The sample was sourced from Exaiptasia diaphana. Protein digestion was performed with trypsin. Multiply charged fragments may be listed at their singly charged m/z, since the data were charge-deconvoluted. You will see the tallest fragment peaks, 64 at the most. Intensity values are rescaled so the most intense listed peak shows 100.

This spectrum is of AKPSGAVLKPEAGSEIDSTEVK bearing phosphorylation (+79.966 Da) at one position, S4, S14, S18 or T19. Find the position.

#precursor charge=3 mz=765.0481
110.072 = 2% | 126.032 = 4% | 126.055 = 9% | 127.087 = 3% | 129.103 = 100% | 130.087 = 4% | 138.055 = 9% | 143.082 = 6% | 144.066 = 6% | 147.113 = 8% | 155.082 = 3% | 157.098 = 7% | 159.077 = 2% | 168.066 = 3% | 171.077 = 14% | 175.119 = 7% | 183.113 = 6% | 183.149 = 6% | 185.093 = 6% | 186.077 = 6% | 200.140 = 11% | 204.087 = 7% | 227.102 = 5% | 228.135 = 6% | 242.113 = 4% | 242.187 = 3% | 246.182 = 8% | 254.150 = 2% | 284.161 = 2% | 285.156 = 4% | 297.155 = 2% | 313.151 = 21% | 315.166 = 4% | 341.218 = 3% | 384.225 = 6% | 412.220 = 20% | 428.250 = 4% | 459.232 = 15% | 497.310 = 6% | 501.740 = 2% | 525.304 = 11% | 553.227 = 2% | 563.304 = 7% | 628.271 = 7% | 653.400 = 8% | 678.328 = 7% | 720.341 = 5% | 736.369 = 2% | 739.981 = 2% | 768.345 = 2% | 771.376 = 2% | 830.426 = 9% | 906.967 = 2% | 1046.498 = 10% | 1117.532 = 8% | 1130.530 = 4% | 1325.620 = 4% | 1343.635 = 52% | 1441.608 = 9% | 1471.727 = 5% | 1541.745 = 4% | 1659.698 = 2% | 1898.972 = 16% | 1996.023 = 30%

The modification lies on S14, hence AKPSGAVLKPEAGS[Phospho]EIDSTEVK. Evidence: y5 at 563.304 and y6 at 678.328. Fits S14. Does not fit S18. The ions y5 at 563.304 and y6 at 678.328 fit S14 and not T19. Placement on S14 fits b4 at 384.225 and y13 at 1441.608; placement on S4 does not.

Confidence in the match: 99%
Labelled peaks:
ion	m/z
y1-H2O	129.10
y1-NH3	130.09
y1	147.11
b2-NH3	183.11
b2	200.14
internal-GAV	228.14
internal-PSG	242.11
y2	246.18
internal-PSGA	313.15
internal-SGAV	315.17
internal-GAVL	341.22
b4	384.23
internal-PSGAV	412.22
internal-PSGAVL	525.30
y5	563.30
y6	678.33
y14-H3PO4++	736.37
y10-H3PO4	1046.50
y11-H3PO4	1117.53
y13-H3PO4	1343.64
y13	1441.61
y14-H3PO4	1471.73
y19-H3PO4	1898.97
y20-H3PO4	1996.02